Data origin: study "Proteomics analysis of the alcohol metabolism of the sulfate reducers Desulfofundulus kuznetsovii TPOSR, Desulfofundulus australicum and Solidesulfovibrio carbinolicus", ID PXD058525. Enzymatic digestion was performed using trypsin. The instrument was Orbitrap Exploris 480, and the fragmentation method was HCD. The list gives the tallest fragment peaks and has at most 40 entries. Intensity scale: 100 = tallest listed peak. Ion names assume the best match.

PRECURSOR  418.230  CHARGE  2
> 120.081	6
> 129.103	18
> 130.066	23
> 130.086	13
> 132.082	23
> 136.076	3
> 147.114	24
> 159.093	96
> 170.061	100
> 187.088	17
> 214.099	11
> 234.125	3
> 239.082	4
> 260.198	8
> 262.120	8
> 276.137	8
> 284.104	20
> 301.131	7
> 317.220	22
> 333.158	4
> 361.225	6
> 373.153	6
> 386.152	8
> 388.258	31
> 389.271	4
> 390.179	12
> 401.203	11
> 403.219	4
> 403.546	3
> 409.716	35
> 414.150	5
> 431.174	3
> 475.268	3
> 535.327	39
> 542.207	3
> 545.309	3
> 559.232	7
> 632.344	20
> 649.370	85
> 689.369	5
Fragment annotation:
159.09 → immonium W
649.37 → y(6)
535.33 → y(5)
409.72 → parent-NH3++
388.26 → y(4)
147.11 → y(1)
317.22 → y(3)
284.10 → b(2)-NH3
632.34 → y(6)-NH3
129.10 → y(1)-H2O
130.09 → y(1)-NH3
390.18 → internal-NFAG
276.14 → internal-FAG
262.12 → internal-NF
260.20 → y(2)
559.23 → b(5)-NH3
301.13 → b(2)
120.08 → immonium F
333.16 → internal-NFA
234.13 → internal-NF-CO
431.17 → b(3)-NH3
Peptide call: WNFAGLK
Confidence in the match: high, 99%
Modifications: none; Molecular formula: C41H58N10O9; Monoisotopic mass: 834.4388 Da; Matched intensity: 66%; Bonds covered: 6 of 6; Protein match: Large ribosomal subunit protein uL3 (rplC, A0A4P6HMJ8); Location: 128-134; Neutral mass: 834.445 Da; Residues whose order the peaks leave open: none